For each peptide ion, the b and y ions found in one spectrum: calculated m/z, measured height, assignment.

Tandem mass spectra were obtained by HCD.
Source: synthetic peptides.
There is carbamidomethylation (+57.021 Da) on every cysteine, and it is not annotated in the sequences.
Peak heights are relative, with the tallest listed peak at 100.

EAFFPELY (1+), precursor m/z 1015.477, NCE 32
182.081 10 y1
201.087 48 b2
295.165 32 y2
348.155 63 b3
495.224 7 b4
521.261 100 y4
668.329 16 y5
834.403 5 b7

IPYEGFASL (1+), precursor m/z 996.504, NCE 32
211.144 69 b2
219.134 14 y2
290.171 11 y3
374.207 35 b3
503.250 76 b4
560.271 34 b5
707.340 53 b6
778.377 58 b7
865.409 30 b8
883.420 100 y8

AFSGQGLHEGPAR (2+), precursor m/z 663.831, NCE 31
175.119 14 y1
219.113 32 b2
246.156 2 y2
306.145 9 b3
333.670 6 y6++
343.209 9 y3
363.166 3 b4
390.212 1 y7++
400.230 53 y4
418.722 8 y8++
482.752 6 y9++
491.225 4 b5
511.262 34 y10++
529.273 39 y5
548.246 5 b6
554.778 100 y11++
628.313 27 y12++
661.330 5 b7
666.332 69 y6
779.416 15 y7
798.389 14 b8
836.437 61 y8
927.432 14 b9
964.496 11 y9
984.453 5 b10
1021.517 24 y10
1108.549 51 y11
1152.543 4 b12

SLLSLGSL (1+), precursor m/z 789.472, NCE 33
132.102 6 y1
201.123 100 b2
219.134 13 y2
276.155 20 y3
314.207 40 b3
389.239 11 y4
401.239 38 b4
476.271 13 y5
514.324 7 b5
571.345 8 b6
589.356 5 y6

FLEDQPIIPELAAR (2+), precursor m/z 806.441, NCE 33
175.119 4 y1
246.156 2 y2
261.160 22 b2
317.193 2 y3
390.202 7 b3
430.277 5 y4
490.300 3 y9++
505.229 8 b4
633.288 5 b5
656.373 55 y6
769.457 14 y7
843.425 1 b7
882.541 7 y8
979.594 100 y9
1107.652 9 y10
1222.679 12 y11
1351.722 7 y12

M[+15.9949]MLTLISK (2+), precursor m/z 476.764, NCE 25
147.113 11 y1
234.145 26 y2
279.083 35 b2
347.229 10 y3
392.167 14 b3
460.313 8 y4
493.215 2 b4
561.361 35 y5
606.299 3 b5
674.445 100 y6
719.383 3 b6
805.485 6 y7

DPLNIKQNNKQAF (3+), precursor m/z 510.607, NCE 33
166.086 100 y1
213.087 54 b2
237.123 25 y2
326.171 16 b3
365.182 5 y3
425.214 2 y7++
440.214 13 b4
489.262 16 y8++
493.277 6 y4
545.804 11 y9++
553.298 5 b5
602.825 25 y10++
607.320 3 y5
647.349 2 b11++
659.367 17 y11++
682.868 1 b12++
707.894 2 y12++
721.363 4 y6
849.421 4 y7
977.516 4 y8

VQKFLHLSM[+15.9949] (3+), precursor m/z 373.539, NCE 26
166.053 85 y1
228.134 100 b2
252.152 9 b4++
253.085 64 y2
308.694 4 b5++
366.169 19 y3
377.224 45 b6++
433.766 26 b7++
446.241 40 y7++
477.282 87 b8++
503.228 26 y4
503.298 13 b4
510.271 30 y8++
616.312 9 y5
753.441 21 b6
763.381 30 y6
891.476 4 y7